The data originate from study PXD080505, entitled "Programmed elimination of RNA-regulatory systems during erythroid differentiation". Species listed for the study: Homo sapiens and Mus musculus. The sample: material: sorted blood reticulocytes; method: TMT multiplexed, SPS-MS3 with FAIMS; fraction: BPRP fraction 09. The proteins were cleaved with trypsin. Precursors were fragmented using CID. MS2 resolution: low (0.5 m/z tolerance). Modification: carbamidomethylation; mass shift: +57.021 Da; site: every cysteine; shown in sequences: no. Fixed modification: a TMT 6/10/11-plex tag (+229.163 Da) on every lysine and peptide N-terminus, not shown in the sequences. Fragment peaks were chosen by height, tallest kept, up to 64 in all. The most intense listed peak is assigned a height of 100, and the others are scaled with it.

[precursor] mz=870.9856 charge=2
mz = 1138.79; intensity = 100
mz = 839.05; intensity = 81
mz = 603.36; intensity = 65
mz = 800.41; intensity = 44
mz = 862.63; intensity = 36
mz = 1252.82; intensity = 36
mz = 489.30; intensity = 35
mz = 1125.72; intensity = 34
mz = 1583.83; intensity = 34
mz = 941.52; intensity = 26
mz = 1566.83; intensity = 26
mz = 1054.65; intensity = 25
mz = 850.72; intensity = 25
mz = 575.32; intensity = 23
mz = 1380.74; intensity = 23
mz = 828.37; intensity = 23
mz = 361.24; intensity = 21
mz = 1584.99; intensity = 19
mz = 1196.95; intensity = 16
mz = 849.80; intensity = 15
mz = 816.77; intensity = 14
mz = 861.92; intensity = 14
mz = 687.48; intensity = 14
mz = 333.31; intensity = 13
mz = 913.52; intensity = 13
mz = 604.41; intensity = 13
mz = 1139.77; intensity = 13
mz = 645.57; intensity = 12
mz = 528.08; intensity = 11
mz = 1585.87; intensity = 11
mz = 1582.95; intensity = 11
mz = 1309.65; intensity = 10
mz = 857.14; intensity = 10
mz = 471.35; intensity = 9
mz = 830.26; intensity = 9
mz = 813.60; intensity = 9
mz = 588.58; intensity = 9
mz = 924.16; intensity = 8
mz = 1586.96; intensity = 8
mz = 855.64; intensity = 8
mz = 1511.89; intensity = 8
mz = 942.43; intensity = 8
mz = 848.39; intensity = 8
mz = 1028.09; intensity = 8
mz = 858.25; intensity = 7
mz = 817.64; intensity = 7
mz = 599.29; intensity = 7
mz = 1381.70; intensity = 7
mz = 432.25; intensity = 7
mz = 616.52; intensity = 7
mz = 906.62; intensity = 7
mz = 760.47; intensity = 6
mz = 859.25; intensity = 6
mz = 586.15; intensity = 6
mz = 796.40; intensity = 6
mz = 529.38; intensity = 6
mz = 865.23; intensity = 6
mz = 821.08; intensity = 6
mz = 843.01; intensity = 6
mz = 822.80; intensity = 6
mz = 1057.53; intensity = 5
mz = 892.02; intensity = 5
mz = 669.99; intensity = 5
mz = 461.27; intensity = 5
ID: MQNPQILAALQER (confident, 99%)
Modified residues: only the fixed ones
Elemental formula: C72[13C]4H130N21[15N]O22S
Cleavages seen: 9 of 12
Measured neutral mass: 1739.957 Da
Residues the ladder does not order: P4-Q5, A9-L10, Q11-E12
Annotation:
m/z 333.31: a1
m/z 361.24: b1
m/z 432.25: y3
m/z 461.27: a2
m/z 471.35: b2-H2O
m/z 489.30: b2
m/z 575.32: a3
m/z 586.15: b3-NH3
m/z 599.29: y5-NH3
m/z 603.36: b3
m/z 604.41: b3 isotope
m/z 616.52: y5
m/z 687.48: y6
m/z 800.41: y7
m/z 828.37: b5
m/z 861.92: parent-H2O²⁺
m/z 913.52: y8
m/z 941.52: b6
m/z 942.43: b6 isotope
m/z 1054.65: b7
m/z 1125.72: b8
m/z 1138.79: y10
m/z 1139.77: y10 isotope
m/z 1252.82: y11
m/z 1309.65: b10
m/z 1380.74: y12
m/z 1381.70: y12 isotope
m/z 1566.83: b12